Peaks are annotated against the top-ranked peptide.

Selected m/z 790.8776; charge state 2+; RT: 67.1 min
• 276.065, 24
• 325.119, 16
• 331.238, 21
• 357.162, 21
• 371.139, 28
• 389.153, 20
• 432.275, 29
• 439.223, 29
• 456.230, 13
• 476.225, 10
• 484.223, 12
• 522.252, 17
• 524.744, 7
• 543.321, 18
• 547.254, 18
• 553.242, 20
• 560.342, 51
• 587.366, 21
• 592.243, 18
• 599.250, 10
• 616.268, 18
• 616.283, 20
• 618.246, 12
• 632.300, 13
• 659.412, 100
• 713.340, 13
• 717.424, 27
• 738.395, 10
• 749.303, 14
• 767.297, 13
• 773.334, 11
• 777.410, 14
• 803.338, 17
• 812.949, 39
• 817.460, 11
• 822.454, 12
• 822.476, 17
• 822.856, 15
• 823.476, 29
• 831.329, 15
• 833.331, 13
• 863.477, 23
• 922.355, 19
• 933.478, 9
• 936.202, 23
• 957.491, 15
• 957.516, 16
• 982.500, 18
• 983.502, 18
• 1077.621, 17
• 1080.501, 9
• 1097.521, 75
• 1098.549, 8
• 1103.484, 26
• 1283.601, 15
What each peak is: 331.238 (y3) | 432.275 (y4) | 560.342 (y5) | 659.412 (y6) | 822.476 (y7) | 982.500 (y8) | 1097.521 (y9) | 371.139 (b3) | 484.223 (b4) | 599.250 (b5) | 922.355 (b7) | 543.321 (y5-17) | 1080.501 (y9-17) | 456.230 (a4) | 983.502 (y8 isotope)
Potential peptides:
* [-17.0265]-QQMIDC[+57.0215]YVQTLAK	secure
PTMs: cyclisation to pyroglutamate on the N-terminus and carbamidomethylation on C6
Molecular formula: C68H109N17O22S2
Monoisotopic mass: 1579.7375 Da
Error: +2.0 ppm
Matched intensity: 39%
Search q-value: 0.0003
Observed mass: 1579.741 Da

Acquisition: The sample derives from Arabidopsis thaliana. Sample details: material: flower buds; genotype: pPCNA1-PCNA1-TagRFP expressing; treatment: pull-down with RFP-Trap; extract: formaldehyde cross-linked RFP-Trap immunoprecipitate. enzyme=trypsin. Instrument of acquisition: timsTOF Pro 2.